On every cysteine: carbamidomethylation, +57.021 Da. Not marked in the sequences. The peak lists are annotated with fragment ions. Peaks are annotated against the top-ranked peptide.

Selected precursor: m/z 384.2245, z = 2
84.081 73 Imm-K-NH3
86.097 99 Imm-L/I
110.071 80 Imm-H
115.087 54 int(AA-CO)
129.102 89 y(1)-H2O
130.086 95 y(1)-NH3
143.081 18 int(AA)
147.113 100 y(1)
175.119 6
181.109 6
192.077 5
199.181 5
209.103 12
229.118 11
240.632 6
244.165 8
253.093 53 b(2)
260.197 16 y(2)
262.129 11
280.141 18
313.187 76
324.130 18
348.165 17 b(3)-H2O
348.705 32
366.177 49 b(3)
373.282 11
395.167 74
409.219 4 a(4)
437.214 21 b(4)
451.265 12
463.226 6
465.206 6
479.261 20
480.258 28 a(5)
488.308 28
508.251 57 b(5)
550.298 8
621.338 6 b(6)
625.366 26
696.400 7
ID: DHLAALK, probable
Modified residues: none; Formula: C34H58N10O10; Monoisotopic mass: 766.4337 Da; Bond coverage: 5 of 6; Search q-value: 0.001; Source protein: GTPase Obg (obg, Q1LIQ0); Protein positions: 331-337; Neutral mass: 766.434 Da; Residues whose order the peaks leave open: D1-H2

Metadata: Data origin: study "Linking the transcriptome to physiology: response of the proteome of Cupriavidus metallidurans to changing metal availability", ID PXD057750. The specimen is from Cupriavidus metallidurans CH34. Conditions of this sample: medium: Tris-buffered mineral salt medium with sodium gluconate. The digestion used trypsin. The fragmentation method was HCD, and the measurements were made on Orbitrap Exploris 480.